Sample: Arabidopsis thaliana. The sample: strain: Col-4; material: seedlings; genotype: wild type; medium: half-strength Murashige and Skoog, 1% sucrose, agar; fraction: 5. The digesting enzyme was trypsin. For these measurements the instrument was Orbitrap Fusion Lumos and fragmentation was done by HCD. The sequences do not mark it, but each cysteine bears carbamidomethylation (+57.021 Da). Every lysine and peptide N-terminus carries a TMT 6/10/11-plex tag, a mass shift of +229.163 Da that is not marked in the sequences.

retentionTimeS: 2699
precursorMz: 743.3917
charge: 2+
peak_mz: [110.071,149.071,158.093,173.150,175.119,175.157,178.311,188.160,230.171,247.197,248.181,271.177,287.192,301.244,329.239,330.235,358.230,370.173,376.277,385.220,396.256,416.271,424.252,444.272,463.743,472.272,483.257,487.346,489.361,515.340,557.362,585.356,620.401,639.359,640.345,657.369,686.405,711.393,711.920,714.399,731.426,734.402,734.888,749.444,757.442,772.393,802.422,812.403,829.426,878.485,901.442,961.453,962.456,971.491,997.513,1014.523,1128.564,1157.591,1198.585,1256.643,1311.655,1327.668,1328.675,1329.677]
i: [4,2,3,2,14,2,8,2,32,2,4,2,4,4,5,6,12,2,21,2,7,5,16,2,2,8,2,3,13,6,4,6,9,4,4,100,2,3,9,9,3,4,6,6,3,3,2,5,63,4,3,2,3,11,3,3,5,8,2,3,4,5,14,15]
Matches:
1) QNLEDPASNLR: 0.90
Modified residues: only the fixed ones
Calculated mass: 1484.7786 Da
Precursor error: -6.6 ppm
Explained intensity: 58%
Bonds covered: 8 of 10
Fragment annotation: [(158.09, "y1-NH3"), (175.12, "y1"), (230.17, "whole tag"), (271.18, "y2-NH3"), (330.24, "a1"), (358.23, "b1"), (370.17, "PASN internal"), (385.22, "y3-NH3"), (472.27, "b2"), (483.26, "PASNL internal"), (557.36, "a3"), (585.36, "b3"), (639.36, "y6-H2O"), (640.35, "y6-NH3"), (657.37, "y6"), (686.41, "a4"), (714.40, "b4"), (734.89, "precursor-NH3²⁺"), (772.39, "y7"), (812.40, "b5-NH3"), (829.43, "b5"), (901.44, "y8"), (997.51, "b7"), (1014.52, "y9"), (1128.56, "y10"), (1198.59, "b9")]